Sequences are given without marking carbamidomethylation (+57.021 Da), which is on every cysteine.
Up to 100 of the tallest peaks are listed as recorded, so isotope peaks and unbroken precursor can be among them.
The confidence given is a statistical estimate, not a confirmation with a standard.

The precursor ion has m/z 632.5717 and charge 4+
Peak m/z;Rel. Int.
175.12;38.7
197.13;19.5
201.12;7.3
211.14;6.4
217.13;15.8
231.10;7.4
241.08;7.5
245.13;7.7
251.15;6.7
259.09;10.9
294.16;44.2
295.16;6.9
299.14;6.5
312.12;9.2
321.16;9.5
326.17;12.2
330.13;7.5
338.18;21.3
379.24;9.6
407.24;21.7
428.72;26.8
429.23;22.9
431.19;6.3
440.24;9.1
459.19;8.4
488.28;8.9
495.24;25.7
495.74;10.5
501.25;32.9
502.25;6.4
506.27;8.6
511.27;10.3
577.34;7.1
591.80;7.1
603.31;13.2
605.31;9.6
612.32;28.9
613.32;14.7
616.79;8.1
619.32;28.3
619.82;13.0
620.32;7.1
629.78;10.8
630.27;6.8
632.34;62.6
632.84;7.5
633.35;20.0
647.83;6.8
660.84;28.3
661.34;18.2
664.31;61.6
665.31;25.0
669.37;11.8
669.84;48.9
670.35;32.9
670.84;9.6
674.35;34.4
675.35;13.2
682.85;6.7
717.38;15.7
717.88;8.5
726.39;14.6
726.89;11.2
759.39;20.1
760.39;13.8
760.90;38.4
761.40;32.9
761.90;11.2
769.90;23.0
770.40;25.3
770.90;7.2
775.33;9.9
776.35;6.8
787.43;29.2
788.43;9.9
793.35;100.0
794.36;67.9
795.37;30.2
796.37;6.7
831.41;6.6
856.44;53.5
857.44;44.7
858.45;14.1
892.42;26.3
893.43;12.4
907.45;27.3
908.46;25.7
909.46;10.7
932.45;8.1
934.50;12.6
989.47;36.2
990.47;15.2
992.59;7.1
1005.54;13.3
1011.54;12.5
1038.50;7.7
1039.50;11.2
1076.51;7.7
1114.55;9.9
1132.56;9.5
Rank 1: VGHIGLYRDPETLSPVEYYYR
Reliability: 99%
Competing matches: none
Formula: C117H171N29O34 | Theoretical neutral mass: 2526.2543 Da | Intensity explained: 58% | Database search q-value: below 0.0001 | Protein's organism: Myxococcus xanthus | Residues the ladder does not order: V1-H3, G5-L6, Y7-D9, P10-E11
Peak assignments: {"175.12": "y1", "197.13": "internal-PV", "201.12": "internal-LS", "231.10": "internal-ET", "251.15": "internal-HI", "294.16": "b3", "295.16": "b3 isotope", "321.16": "y2-NH3", "326.17": "internal-PVE", "338.18": "y2", "379.24": "a4", "407.24": "b4", "495.24": "y7^2+", "495.74": "y7^2+ isotope", "501.25": "y3", "502.25": "y3 isotope", "506.27": "b9^2+", "577.34": "b6", "619.32": "b11^2+", "619.82": "b11^2+ isotope", "620.32": "b11^2+ 2nd isotope", "660.84": "b12-H2O^2+", "661.34": "b12-H2O^2+ isotope", "664.31": "y4", "665.31": "y4 isotope", "669.84": "b12^2+", "670.35": "b12^2+ isotope", "670.84": "b12^2+ 2nd isotope", "717.38": "b13-H2O^2+", "717.88": "b13-H2O^2+ isotope", "726.39": "b13^2+", "726.89": "b13^2+ isotope", "760.90": "b14-H2O^2+", "761.40": "b14-H2O^2+ isotope", "761.90": "b14-H2O^2+ 2nd isotope", "769.90": "b14^2+", "770.40": "b14^2+ isotope", "770.90": "b14^2+ 2nd isotope", "793.35": "y5", "794.36": "y5 isotope", "795.37": "y5 2nd isotope", "796.37": "y5 3rd isotope", "892.42": "y6", "893.43": "y6 isotope", "989.47": "y7", "990.47": "y7 isotope", "1011.54": "b9", "1076.51": "y8"}

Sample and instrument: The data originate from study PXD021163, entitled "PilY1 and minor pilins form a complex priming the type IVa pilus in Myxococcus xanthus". This sample is of Myxococcus xanthus DK 1622 origin. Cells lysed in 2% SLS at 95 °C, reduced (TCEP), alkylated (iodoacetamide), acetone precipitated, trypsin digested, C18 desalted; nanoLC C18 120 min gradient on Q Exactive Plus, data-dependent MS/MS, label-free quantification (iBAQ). Recorded for this sample: strain: DK1622 derivative. Enzyme: trypsin.